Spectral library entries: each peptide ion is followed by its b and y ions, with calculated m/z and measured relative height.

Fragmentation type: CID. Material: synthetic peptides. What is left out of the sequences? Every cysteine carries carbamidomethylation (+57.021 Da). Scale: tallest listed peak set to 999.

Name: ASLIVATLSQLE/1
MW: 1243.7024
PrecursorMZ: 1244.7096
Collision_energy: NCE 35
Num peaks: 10
484.313 10 b5
555.350 20 b6
656.398 40 b7
690.367 30 y6
761.404 30 y7
769.482 190 b8
856.514 70 b9
860.472 20 y8
984.572 240 b10
1097.656 999 b11

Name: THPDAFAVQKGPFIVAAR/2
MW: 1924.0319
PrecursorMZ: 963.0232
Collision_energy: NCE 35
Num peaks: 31
416.262 20 y4
522.231 20 b5
529.346 10 y5
548.283 10 b10 2+
625.320 10 b12 2+
628.877 20 y12 2+
669.299 50 b6
676.414 10 y6
702.411 20 y13 2+
737.930 80 y14 2+
740.336 70 b7
773.467 70 y7
795.444 10 y15 2+
804.930 10 b15 2+
830.488 310 y8
839.405 80 b8
840.449 40 b16 2+
843.970 999 y16 2+
875.967 30 b17 2+
912.499 20 y17 2+
958.583 20 y9
967.463 20 b9
1086.642 160 y10
1095.558 70 b10
1152.580 20 b11
1185.710 110 y11
1256.747 80 y12
1403.816 50 y13
1474.853 60 y14
1589.880 10 y15
1686.933 60 y16

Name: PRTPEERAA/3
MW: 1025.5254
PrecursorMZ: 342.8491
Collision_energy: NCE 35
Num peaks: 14
161.092 10 y2
223.622 10 y4 2+
226.634 20 b4 2+
254.161 80 b2
291.156 330 b5 2+
317.193 80 y3
336.669 999 y6 2+
355.209 80 b3
387.193 60 y7 2+
433.728 30 b7 2+
446.236 320 y4
465.244 190 y8 2+
469.246 270 b8 2+
575.278 60 y5

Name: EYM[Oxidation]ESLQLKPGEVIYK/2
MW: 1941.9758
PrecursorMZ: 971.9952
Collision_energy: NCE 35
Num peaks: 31
310.176 80 y2
423.260 80 y3
440.149 50 b3
522.329 80 y4
523.816 30 y9 2+
569.191 20 b4
644.387 10 y11 2+
656.223 20 b5
687.903 70 y12 2+
708.393 30 y6
752.424 80 y13 2+
760.869 10 b13 2+
769.307 50 b6
805.445 999 y7
817.411 20 b14 2+
825.942 90 y14 2+
897.366 120 b7
898.942 60 b15 2+
907.474 50 y15 2+
933.540 420 y8
1010.450 240 b8
1046.625 250 y9
1138.545 30 b9
1174.683 130 y10
1287.767 80 y11
1374.799 100 y12
1421.662 40 b12
1503.842 50 y13
1520.730 30 b13
1633.814 80 b14
1796.878 20 b15

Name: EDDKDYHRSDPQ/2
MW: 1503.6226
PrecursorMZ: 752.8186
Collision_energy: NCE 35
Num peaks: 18
244.129 390 y2
245.077 30 b2
359.156 30 y3
452.178 100 b7 2+
488.199 40 b4
573.744 290 b9 2+
602.289 160 y5
631.258 559 b10 2+
688.297 170 y11 2+
739.348 200 y6
766.289 30 b6
902.411 310 y7
903.348 110 b7
1017.438 230 y8
1059.449 10 b8
1146.481 50 b9
1261.508 999 b10
1358.561 40 b11

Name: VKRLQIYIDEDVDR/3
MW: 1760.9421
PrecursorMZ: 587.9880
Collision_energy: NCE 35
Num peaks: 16
369.753 10 b6 2+
389.214 10 y3
451.285 40 b7 2+
504.241 20 y4
507.827 50 b8 2+
565.340 40 b9 2+
569.275 999 y9 2+
633.284 20 y5
687.375 20 b11 2+
738.498 20 b6
748.311 90 y6
767.897 20 y12 2+
794.422 10 b13 2+
861.395 40 y7
901.562 10 b7
1024.458 10 y8

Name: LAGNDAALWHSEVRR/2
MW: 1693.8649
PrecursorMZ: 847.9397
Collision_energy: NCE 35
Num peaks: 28
430.288 70 y3
471.220 20 b5
485.254 30 y7 2+
525.262 40 b10 2+
541.796 30 y8 2+
542.257 40 b6
559.331 20 y4
568.778 50 b11 2+
577.315 60 y9 2+
613.294 999 b7
646.363 40 y5
670.347 60 y11 2+
726.378 20 b8
727.368 20 y12 2+
755.879 130 y13 2+
760.884 20 b14 2+
783.422 120 y6
791.398 50 y14 2+
912.457 20 b9
969.501 50 y7
1049.516 60 b10
1082.585 20 y8
1136.548 60 b11
1153.623 10 y9
1224.660 20 y10
1265.591 70 b12
1364.659 20 b13
1520.760 120 b14